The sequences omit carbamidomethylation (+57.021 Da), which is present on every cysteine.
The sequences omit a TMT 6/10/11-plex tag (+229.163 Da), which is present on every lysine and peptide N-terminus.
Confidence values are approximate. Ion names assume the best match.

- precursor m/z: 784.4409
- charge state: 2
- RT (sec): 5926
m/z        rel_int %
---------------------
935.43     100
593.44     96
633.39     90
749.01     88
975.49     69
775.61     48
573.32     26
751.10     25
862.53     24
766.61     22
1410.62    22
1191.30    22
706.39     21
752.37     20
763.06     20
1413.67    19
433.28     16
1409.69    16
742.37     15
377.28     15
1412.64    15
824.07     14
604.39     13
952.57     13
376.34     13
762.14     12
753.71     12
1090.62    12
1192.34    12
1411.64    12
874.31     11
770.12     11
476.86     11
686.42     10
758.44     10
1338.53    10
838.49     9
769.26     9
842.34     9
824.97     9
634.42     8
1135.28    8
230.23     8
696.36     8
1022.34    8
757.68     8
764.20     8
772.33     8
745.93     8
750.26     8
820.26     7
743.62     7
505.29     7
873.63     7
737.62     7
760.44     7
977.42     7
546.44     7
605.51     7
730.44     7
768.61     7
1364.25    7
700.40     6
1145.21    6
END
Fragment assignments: 376.34 = y1; 433.28 = y2; 546.44 = y3; 633.39 = y4; 862.53 = y6; 975.49 = y7; 1090.62 = y8; 377.28 = b1; 593.44 = b3; 706.39 = b4; 820.26 = b5; 935.43 = b6; 1022.34 = b7; 730.44 = y5-H2O; 775.61 = prec-H2O(2+); 634.42 = y4 iso1
Assignment: FTDINDSLGK
ID confidence: 0.99
PTMs: only the fixed ones | Formula: C64[13C]8H116N14[15N]2O22 | Monoisotopic mass: 1566.8659 Da | Precursor error: +0.8 ppm | Bond coverage: 9 of 9 | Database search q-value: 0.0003 | Protein: WW domain-containing oxidoreductase (WWOX, Q9NZC7) | Position in protein: 265-274 | Measured neutral mass: 1566.867 Da

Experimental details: Taxon: Homo sapiens. Proteins were cut into peptides with trypsin. The fragmentation method was CID, and the measurements were made on Orbitrap Fusion. The fragment scans are low resolution (about ±0.5 m/z).